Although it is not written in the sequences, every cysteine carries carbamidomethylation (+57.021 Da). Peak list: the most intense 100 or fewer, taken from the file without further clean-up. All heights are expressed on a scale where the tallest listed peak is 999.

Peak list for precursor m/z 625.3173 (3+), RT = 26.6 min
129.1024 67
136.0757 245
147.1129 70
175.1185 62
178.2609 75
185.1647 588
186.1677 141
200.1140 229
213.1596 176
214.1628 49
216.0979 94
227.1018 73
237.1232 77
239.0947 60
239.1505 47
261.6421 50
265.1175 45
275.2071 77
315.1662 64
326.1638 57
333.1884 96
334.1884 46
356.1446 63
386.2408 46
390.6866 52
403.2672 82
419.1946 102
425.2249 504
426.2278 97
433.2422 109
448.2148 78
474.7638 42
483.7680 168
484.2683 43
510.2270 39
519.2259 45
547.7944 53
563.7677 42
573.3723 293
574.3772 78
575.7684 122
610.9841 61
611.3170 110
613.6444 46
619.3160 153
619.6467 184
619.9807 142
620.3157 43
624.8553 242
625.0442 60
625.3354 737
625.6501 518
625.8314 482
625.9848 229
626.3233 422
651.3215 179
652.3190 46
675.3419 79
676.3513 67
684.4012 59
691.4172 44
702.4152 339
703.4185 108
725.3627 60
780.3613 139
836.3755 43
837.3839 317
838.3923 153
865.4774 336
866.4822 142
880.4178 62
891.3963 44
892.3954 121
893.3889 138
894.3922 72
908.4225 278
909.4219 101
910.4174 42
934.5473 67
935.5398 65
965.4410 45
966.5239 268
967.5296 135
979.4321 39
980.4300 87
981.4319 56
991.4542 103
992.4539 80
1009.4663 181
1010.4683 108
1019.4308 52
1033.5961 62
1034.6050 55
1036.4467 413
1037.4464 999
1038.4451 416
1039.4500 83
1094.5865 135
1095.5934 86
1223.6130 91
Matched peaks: y1 at 147.1129 | y2 at 275.2071 | y3 at 403.2672 | y5 at 573.3723 | y6 at 702.4152 | y7 at 865.4774 | y7 2+ at 433.2422 | y8 at 966.5239 | y8 2+ at 483.7680 | y10 at 1094.5865 | y10 2+ at 547.7944 | y11 at 1223.6130 | y13 2+ at 725.3627 | b1 at 200.1140 | b3 at 425.2249 | b4 2+ at 261.6421 | b5 at 651.3215 | b5 2+ at 326.1638 | b6 at 780.3613 | b6 2+ at 390.6866 | b7 at 837.3839 | b7 2+ at 419.1946 | b8 at 908.4225 | b9 at 1009.4663 | y1-H2O at 129.1024 | y3-NH3 at 386.2408 | y6-H2O at 684.4012 | y8-H2O 2+ at 474.7638 | b8-NH3 at 891.3963 | b9-H2O at 991.4542 | prec-H2O 3+ at 619.3160 | int(PE) at 227.1018 | int(TY-CO) at 237.1232 | int(TY) at 265.1175 | int(PEE) at 356.1446 | Y immonium at 136.0757 | b3 isotope at 426.2278 | y8 2+ isotope at 484.2683 | y5 isotope at 574.3772 | prec-H2O 3+ isotope at 619.6467 | prec-H2O 3+ 2nd isotope at 619.9807 | prec-H2O 3+ 3rd isotope at 620.3157 | b5 isotope at 652.3190 | y6 isotope at 703.4185 | b7 isotope at 838.3923 | y7 isotope at 866.4822 | b8 isotope at 909.4219 | b8 2nd isotope at 910.4174 | y8 isotope at 967.5296 | b9-H2O isotope at 992.4539 | b9 isotope at 1010.4683 | y10 isotope at 1095.5934
Shortlist:
1. [+43.0058]-RPQPEEGATYEGIQKK (85%)
Calculated monoisotopic mass: 1872.9330 Da
Mass error: -1.6 ppm
Cleavages seen: 13 of 15
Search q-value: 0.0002
Protein: Cytosolic 10-formyltetrahydrofolate dehydrogenase (Aldh1l1, Q8R0Y6)
Organism: Mus musculus
Order not shown by the fragments: P2-Q3, G12-I13

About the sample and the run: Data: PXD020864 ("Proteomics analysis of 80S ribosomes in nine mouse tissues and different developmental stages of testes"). The material is from Mus musculus. Sample details: material: liver; time: adult; extract: 80S ribosome (monosome) proteins. Proteolytic enzyme: trypsin. MS instrument: Orbitrap Fusion Lumos | fragmentation: HCD.